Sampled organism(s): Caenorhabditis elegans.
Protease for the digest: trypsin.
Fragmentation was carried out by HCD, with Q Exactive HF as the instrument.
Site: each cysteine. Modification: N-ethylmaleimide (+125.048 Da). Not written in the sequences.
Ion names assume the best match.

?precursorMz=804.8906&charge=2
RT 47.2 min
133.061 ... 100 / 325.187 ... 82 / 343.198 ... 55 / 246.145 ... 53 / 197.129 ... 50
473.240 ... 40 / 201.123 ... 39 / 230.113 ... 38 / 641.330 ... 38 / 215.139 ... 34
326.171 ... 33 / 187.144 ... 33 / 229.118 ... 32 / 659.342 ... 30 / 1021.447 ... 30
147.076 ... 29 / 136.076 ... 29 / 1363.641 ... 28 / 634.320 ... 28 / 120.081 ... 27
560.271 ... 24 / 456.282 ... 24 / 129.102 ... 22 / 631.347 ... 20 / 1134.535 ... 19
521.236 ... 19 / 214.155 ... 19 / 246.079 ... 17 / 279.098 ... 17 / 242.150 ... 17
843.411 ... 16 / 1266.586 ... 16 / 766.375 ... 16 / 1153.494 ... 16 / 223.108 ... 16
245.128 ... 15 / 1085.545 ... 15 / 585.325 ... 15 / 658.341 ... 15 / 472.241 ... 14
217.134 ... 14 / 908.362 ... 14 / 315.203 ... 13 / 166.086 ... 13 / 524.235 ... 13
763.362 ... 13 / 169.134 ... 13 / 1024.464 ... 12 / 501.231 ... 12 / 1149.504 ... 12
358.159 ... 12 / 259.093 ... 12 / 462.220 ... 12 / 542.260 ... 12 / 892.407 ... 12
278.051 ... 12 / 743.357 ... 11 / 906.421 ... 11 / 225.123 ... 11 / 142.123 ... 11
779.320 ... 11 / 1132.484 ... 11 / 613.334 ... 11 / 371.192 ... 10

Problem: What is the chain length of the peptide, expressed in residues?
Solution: 12 residues.

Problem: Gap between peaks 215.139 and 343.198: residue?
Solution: Gap 128.059: glutamine (Q), residue mass 128.059.

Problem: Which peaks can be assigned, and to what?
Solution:
133.06	y1 +N
246.15	y2 +I
524.24	y4 +YD
766.38	y5 +K[+114.0429]
1024.46	y7 +EE
1153.49	y8 +E
1266.59	y9 +L
215.14	b2 +LT
343.20	b3 +Q
456.28	b4 +L
585.33	b5 +E
843.41	b7 +EE
1085.55	b8 +K[+114.0429]
1363.64	b10 +YD
229.12	y2-NH3
197.13	b2-H2O
325.19	b3-H2O
326.17	b3-NH3
187.14	a2
315.20	a3
214.16	internal-QL-CO
230.11	internal-TQ
242.15	internal-QL
259.09	internal-EE
279.10	internal-YD
371.19	internal-QLE
472.24	internal-TQLE
501.23	internal-EEK[+114.0429]
521.24	internal-K[+114.0429]YD
634.32	internal-K[+114.0429]YDI
136.08	immonium Y

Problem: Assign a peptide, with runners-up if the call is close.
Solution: LTQLEEEK[+114.0429]YDIN, probability 0.99